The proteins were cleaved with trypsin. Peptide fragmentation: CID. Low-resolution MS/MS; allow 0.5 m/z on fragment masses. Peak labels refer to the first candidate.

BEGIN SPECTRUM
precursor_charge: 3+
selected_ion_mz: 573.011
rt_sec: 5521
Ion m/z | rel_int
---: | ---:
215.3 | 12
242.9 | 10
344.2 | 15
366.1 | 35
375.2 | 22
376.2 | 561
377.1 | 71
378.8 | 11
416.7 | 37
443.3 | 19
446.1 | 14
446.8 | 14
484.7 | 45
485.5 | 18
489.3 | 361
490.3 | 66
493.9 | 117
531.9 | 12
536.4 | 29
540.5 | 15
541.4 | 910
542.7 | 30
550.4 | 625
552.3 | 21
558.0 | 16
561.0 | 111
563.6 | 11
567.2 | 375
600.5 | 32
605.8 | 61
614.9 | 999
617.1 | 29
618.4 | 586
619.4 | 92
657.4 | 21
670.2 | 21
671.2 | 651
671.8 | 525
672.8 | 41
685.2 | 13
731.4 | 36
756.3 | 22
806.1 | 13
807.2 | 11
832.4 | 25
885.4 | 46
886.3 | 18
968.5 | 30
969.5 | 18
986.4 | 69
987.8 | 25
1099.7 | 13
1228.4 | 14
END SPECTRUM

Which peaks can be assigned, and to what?
y1 +K(tmt) at 376.2, y2 +I at 489.3, y3 +E at 618.4, y4 +I at 731.4, y4 2+ at 366.1, y5 +T at 832.4, y5 2+ at 416.7, b5 at 756.3, b6 +E at 885.4, b7 +T at 986.4, b7 2+ at 493.9, b8 2+ +I at 550.4, b9 2+ +E at 614.9, b10 2+ +I at 671.2, b7-H2O at 968.5, b7-H2O 2+ at 484.7, b8-H2O 2+ at 541.4, b9-H2O 2+ at 605.8, a4 at 657.4, prec-H2O 3+ at 567.2, y1 M+1 at 377.1, y2 M+1 at 490.3, y3 M+1 at 619.4, b6 M+1 at 886.3

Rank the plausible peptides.
(tmt)-EVLNAETIEIK(tmt) - 0.99